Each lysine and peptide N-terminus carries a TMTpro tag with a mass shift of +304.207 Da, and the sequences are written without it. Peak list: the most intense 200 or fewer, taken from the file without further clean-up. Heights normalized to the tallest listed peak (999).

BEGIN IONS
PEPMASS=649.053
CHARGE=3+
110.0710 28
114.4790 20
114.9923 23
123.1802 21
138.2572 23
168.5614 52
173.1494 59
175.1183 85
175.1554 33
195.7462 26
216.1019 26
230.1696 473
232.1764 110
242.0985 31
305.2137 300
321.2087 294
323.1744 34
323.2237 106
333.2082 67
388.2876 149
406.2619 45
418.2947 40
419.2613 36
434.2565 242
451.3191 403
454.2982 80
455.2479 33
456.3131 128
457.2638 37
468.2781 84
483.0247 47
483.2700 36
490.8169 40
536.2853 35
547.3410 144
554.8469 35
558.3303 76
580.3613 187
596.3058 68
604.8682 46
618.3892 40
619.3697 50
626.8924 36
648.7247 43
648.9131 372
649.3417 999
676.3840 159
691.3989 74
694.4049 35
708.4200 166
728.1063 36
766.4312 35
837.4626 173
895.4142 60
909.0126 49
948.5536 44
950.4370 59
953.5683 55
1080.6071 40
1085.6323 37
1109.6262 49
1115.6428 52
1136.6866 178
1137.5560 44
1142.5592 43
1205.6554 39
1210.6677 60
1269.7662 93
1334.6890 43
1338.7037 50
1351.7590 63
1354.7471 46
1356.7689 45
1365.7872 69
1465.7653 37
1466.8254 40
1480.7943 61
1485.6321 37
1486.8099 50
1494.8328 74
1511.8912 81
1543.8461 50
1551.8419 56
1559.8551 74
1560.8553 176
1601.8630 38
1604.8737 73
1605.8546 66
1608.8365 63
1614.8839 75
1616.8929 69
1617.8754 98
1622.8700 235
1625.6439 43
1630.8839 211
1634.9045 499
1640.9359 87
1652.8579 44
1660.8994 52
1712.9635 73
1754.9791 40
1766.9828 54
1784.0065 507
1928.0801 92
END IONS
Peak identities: 451.3191 y1 +K, 580.3613 y2 +E, 708.4200 y3 +Q, 837.4626 y4 +E, 1269.7662 y5 +K, 1511.8912 y7 +LE, 434.2565 b1 +E, 547.3410 b2 +L, 676.3840 b3 +E, 554.8469 b4(2+) +K, 619.3697 b5(2+) +E, 1365.7872 b6 +Q, 1494.8328 b7 +E, 691.3989 y3-NH3, 406.2619 a1, 1466.8254 a7, 305.2137 tag ion
Putative peptide: ELEKEQEK (confidence 99%)
Modifications: only the fixed ones
Chemical formula: C67[13C]21H148N14[15N]6O27
Theoretical neutral mass: 1944.1349 Da
Explained intensity: 22%
Bond coverage: 7 of 7
From protein: Protein PRRC2C (Prrc2c, Q3TLH4)
Protein positions: 525-532
Protein's organism: Mus musculus
Residues whose order the peaks leave open: none

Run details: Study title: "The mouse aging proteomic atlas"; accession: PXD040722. Species of origin: Mus musculus. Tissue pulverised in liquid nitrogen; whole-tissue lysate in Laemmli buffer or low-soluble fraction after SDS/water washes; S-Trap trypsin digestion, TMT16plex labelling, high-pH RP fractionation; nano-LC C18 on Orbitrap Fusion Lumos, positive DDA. Experimental condition: strain: C57BL/6J; genotype: wild type; mixed in run: ages 6, 15, 24 and 30 months. Digestion was done with trypsin. Mass spectrometer used: Orbitrap Fusion Lumos.